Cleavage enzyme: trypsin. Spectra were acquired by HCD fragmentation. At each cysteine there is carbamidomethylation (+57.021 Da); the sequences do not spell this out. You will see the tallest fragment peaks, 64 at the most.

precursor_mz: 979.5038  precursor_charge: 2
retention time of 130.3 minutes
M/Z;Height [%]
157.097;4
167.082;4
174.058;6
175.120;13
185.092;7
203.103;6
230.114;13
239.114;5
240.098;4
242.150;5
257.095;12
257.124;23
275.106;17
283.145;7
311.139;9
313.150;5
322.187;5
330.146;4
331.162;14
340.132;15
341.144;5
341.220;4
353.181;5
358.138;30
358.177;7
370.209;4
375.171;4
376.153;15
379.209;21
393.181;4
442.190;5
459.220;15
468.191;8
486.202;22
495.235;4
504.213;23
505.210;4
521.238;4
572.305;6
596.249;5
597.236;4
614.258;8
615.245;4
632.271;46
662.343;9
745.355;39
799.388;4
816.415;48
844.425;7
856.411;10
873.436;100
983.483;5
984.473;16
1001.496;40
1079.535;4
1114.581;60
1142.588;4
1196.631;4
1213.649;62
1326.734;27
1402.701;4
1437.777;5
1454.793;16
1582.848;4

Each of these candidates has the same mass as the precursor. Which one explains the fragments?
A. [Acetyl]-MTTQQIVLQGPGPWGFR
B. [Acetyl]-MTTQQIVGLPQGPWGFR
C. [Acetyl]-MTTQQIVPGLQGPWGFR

Result: A, [Acetyl]-MTTQQIVLQGPGPWGFR. Number of matched b and y ions: 20 for A, 16 for B and 16 for C.

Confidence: firm
Assignments: 175.120 [y1]; 322.187 [y2]; 379.209 [y3]; 662.343 [y5]; 816.415 [y7]; 873.436 [y8]; 1001.496 [y9]; 1114.581 [y10]; 1213.649 [y11]; 1326.734 [y12]; 1454.793 [y13]; 1582.848 [y14]; 174.058 [b1]; 275.106 [b2]; 376.153 [b3]; 504.213 [b4]; 632.271 [b5]; 745.355 [b6]; 844.425 [b7]; 1142.588 [b10]; 799.388 [y7-NH3]; 856.411 [y8-NH3]; 984.473 [y9-NH3]; 1196.631 [y11-NH3]; 1437.777 [y13-NH3]; 257.095 [b2-H2O]; 486.202 [b4-H2O]; 614.258 [b5-H2O]; 615.245 [b5-NH3]; 185.092 [int. TT-H2O]; 203.103 [int. TT]; 230.114 [int. TQ]; 242.150 [int. QI]; 257.124 [int. QQ]; 313.150 [int. TTQ-H2O]; 331.162 [int. TTQ]; 341.220 [int. QIV]; 370.209 [int. QQI]; 459.220 [int. TTQQ]; 495.235 [int. PGPWG]